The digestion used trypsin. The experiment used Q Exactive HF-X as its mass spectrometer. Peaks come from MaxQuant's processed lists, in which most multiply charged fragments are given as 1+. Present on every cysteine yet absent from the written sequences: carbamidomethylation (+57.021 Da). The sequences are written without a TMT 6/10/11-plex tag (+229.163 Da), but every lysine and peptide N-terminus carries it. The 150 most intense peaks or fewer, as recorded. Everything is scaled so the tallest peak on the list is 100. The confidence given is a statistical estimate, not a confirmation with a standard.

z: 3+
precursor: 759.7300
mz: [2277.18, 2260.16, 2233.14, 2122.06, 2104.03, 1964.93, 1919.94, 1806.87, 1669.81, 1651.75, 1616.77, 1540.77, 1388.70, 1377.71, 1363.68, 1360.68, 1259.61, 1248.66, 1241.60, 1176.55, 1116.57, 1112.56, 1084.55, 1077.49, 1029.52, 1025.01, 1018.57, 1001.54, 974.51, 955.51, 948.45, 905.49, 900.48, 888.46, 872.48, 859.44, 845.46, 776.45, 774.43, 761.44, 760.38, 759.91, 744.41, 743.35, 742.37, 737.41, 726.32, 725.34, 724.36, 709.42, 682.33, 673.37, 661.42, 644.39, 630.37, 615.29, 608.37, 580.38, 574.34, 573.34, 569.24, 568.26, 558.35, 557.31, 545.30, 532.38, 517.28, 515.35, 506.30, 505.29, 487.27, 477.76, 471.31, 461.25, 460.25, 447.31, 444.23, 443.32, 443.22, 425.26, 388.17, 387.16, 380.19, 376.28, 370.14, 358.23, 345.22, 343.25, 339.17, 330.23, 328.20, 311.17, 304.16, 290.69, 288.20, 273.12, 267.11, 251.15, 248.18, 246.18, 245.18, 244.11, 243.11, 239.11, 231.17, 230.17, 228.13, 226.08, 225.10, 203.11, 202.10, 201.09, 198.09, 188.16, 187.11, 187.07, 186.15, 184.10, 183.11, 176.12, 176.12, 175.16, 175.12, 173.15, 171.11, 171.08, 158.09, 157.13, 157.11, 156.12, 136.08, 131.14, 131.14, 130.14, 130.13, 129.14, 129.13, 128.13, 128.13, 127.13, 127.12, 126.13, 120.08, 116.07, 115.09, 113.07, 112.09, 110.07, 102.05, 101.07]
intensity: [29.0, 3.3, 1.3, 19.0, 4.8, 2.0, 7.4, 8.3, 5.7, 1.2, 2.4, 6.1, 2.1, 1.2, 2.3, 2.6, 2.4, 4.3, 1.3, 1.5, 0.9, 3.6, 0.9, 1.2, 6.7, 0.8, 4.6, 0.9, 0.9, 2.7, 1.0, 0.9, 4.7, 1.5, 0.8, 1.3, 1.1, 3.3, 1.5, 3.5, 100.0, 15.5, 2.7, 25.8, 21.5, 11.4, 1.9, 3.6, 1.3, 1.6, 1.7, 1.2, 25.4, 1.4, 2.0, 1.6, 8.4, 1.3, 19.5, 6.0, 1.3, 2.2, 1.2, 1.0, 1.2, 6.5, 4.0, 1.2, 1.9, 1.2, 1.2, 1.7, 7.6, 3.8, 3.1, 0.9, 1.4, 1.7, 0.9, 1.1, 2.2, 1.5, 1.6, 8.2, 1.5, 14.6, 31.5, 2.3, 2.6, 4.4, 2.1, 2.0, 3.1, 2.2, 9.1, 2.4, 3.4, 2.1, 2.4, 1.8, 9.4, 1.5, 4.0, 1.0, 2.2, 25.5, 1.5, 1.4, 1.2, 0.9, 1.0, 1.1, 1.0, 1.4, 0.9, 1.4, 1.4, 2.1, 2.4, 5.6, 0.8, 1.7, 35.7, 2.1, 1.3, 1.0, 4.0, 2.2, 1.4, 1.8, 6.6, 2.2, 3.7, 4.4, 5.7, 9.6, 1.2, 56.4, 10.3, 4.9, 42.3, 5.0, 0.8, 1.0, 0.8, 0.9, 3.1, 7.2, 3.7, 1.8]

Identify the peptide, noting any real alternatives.
* QLHEYETELEDERK | 99%

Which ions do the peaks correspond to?
- 128.13: tag reporter
- 127.12: tag reporter
- 2277.18: prec
- 230.17: intact tag
- 661.42: y3
- 742.37: b10-18(2+)
- 358.23: b1
- 737.41: b4
- 128.13: tag reporter
- 129.14: tag reporter
- 608.37: b3
- 1806.87: y12
- 376.28: y1
- 471.31: b2
- 1919.94: y13
- 110.07: immonium H
- 1029.52: b6
- 136.08: immonium Y
- 532.38: y2
- 1540.77: y10
- 130.13: tag reporter
- 1669.81: y11
- 126.13: tag reporter
- 127.13: tag reporter
- 900.48: b5
- 1018.57: y6
- 330.23: a1
- 130.14: tag reporter
- 1248.66: y8
- 131.14: tag reporter
- 102.05: immonium E
- 1112.56: b7-18
- 776.45: y4
- 112.09: immonium R-17
- 1360.68: y9-17
- 1616.77: b11
- 1259.61: b8
- 131.14: tag reporter
- 231.17: intact tag iso1
- 101.07: immonium Q
- 443.32: a2
- 380.19: internal-LHE
- 709.42: a4
- 888.46: y5-17
- 644.39: y3-17
- 1241.60: b8-18
- 580.38: a3
- 1377.71: y9
- 129.13: tag reporter
- 515.35: y2-17
- 1001.54: y6-17
- 905.49: y5
- 872.48: a5